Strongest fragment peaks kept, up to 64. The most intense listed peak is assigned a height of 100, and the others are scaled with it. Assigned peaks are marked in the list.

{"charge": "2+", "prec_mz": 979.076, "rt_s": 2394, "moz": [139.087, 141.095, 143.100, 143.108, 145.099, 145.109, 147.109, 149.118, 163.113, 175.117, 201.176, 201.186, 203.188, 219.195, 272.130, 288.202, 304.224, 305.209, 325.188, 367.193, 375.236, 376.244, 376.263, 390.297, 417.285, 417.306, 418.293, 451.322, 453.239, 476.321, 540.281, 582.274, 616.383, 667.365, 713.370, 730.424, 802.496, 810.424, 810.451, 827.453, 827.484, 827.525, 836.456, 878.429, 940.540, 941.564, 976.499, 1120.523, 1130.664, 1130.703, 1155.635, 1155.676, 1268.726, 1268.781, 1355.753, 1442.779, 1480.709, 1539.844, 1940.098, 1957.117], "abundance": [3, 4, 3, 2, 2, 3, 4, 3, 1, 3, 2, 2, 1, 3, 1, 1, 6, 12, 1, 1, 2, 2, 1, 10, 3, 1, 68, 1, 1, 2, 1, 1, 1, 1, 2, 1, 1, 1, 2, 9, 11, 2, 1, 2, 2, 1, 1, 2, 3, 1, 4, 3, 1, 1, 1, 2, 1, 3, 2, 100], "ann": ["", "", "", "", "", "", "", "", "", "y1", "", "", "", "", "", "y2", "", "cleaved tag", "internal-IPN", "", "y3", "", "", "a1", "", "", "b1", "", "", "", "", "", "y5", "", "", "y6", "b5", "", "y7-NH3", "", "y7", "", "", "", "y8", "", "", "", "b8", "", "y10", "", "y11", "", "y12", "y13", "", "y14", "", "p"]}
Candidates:
1) [iTRAQ8plex]-IPSSLSQIPNLQSLR, probability 99%
Mods: an iTRAQ 8-plex tag on the N-terminus
Chemical formula: C79[13C]7H149N24[15N]O26
Matched intensity: 73%
Bond coverage: 12 of 14
Precursor neutral mass: 1956.137 Da
Stretches of unproven order: S6-Q7, L11-Q12

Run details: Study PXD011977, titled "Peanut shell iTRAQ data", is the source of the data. Sample source (organism): Arachis hypogaea. The sample: run type: fraction series; material: shell; extract: high-pH reversed-phase peptide fraction; itraq channels: mixed treatment conditions. Digestion enzyme: trypsin. Run on TripleTOF 5600.